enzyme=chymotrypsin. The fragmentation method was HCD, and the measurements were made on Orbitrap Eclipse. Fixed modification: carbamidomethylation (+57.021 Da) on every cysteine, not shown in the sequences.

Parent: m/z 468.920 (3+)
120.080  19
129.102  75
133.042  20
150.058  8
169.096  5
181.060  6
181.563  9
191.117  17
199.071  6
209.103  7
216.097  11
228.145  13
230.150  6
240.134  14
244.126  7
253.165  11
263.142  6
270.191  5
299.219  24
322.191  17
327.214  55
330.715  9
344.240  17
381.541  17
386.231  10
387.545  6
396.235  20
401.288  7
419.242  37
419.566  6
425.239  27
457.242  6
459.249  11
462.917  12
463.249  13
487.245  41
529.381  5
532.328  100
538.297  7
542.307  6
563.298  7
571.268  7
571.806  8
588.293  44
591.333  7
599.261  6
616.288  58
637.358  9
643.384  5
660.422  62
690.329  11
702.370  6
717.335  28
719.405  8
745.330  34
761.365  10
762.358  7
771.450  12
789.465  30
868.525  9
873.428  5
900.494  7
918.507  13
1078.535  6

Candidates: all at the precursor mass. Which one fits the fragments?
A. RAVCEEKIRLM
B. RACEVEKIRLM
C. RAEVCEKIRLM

RAVCEEKIRLM, listed as A. Ion types: b and y; matched: 17 for A, 12 for B and 12 for C.

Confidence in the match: high
Peak labels:
* 150.058 = y1+
* 263.142 = y2+
* 419.242 = y3+
* 532.328 = y4+
* 660.422 = y5+
* 330.715 = y5++
* 789.465 = y6+
* 918.507 = y7+
* 1078.535 = y8+
* 228.145 = b2+
* 327.214 = b3+
* 487.245 = b4+
* 244.126 = b4++
* 616.288 = b5+
* 745.330 = b6+
* 873.428 = b7+
* 571.806 = b9++
* 771.450 = y6-H2O+
* 386.231 = y6-H2O++
* 900.494 = y7-H2O+
* 599.261 = b5-NH3+
* 563.298 = b9-NH3++
* 299.219 = a3+
* 459.249 = a4+
* 588.293 = a5+
* 717.335 = a6+
* 462.917 = parent-H2O+++
* 463.249 = parent-NH3+++
* 270.191 = int. IR
* 133.042 = imm. C(cam)